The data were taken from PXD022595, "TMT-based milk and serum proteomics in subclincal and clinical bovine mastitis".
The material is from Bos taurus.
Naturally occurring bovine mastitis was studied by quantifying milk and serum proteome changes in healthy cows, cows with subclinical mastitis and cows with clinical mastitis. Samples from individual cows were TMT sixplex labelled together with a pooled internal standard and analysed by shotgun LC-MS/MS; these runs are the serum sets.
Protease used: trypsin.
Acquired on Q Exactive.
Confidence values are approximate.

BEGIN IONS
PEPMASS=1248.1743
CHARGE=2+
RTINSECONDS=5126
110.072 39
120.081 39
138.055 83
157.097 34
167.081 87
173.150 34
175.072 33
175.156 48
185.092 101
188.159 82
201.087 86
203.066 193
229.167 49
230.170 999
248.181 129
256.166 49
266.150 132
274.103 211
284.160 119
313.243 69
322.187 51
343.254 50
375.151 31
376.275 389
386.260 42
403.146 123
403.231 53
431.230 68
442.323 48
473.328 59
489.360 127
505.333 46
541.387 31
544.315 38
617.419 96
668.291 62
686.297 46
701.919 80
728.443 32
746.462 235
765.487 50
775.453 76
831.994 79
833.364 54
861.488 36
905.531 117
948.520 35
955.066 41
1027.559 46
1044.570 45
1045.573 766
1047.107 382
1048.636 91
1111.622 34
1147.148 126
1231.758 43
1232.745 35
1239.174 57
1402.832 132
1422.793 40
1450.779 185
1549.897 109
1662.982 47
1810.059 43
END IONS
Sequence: SDAEPSVFLFK[TMT6plex]PSDEQLK[TMT6plex]
Confidence: near certain, 99%
Molecular formula: C108[13C]8H181N23[15N]2O35
Error: -0.8 ppm
Share of listed intensity explained: 82%
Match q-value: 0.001
Protein: IGK protein (IGK, Q05B55)
Position in protein: 134-151
Stretches of unproven order: S1-D2, P5-S6
Annotation:
- 230.170: intact tag
- 1045.573: y7
- 376.275: y1
- 1047.107: y14^2
- 746.462: y4
- 274.103: b3
- 203.066: b2
- 1450.779: b11
- 266.150: internal PSV-H2O
- 1402.832: y8
- 489.360: y2
- 1147.148: y16^2
- 403.146: b4
- 284.160: internal PSV
- 905.531: y11^2
- 1549.897: y9
- 185.092: internal PS
- 617.419: y3
- 167.081: internal PS-H2O
- 201.087: internal AE
- 831.994: y10^2
- 775.453: y9^2
- 431.230: internal PSVF
- 668.291: b7-H2O
- 1239.174: p-H2O^2
- 833.364: b8
- 765.487: internal FLFK[TMT6plex]
- 1662.982: y10
- 505.333: internal FK[TMT6plex]
- 686.297: b7
- 1027.559: y7-H2O
- 1810.059: y11
- 955.066: y12^2
- 120.081: imm. F
- 544.315: internal PSVFL
- 861.488: y5
- 948.520: y6
- 157.097: internal PS-CO
- 1111.622: y15^2
- 175.072: a2
- 728.443: y4-H2O
- 375.151: a4